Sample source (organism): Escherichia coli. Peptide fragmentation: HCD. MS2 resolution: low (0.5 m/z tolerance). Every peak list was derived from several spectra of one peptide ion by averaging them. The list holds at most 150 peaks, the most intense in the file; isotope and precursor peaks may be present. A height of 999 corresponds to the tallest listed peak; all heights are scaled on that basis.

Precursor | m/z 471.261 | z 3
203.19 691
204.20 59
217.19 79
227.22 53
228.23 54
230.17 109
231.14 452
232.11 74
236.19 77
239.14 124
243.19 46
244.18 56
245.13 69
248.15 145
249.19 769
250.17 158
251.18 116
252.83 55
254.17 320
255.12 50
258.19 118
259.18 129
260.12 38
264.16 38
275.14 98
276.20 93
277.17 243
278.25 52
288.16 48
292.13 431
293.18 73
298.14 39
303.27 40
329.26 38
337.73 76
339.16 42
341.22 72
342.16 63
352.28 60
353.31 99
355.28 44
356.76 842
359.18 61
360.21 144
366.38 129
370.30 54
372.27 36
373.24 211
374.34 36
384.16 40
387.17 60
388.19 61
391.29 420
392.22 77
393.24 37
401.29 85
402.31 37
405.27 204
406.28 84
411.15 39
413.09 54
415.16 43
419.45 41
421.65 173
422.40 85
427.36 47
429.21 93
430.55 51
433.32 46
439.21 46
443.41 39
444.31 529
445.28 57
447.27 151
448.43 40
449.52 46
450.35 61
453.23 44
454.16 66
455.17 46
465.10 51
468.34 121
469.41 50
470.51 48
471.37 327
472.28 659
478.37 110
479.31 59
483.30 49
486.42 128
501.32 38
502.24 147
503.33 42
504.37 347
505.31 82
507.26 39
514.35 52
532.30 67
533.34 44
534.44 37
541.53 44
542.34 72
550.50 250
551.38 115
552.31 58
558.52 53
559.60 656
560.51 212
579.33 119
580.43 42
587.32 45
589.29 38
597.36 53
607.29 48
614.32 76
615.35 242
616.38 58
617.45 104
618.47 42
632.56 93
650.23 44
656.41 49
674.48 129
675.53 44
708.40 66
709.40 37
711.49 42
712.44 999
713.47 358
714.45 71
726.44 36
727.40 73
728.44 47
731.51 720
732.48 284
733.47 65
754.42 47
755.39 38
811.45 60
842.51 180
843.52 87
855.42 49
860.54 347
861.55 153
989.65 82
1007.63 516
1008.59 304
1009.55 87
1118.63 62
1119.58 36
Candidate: IYQFEGGLL[+6.0201]HTK [high, 99%]
Backbone bonds with an ion: 8 of 11; From protein: Cardiolipin synthase A (clsA, P0A6H8); Position in protein: 395-406; Protein's organism: Escherichia coli; Residues whose order the peaks leave open: I1-Y2, L9-H10, T11-K12
Marked peaks: 249.19 a2, 731.51 y7, 1007.63 y9, 231.14 y2-NH3, 504.37 y4, 860.54 y8, 1008.59 y9 M+1, 732.48 y7 M+1, 277.17 b2, 405.27 b3, 842.51 y8-H2O, 861.55 y8 M+1, 248.15 y2, 366.38 y7++, 259.18 b2-H2O, 674.48 y6, 230.17 y2-H2O, 617.45 y5, 843.52 y8-H2O M+1, 505.31 y4 M+1, 675.53 y6 M+1, 618.47 y5 M+1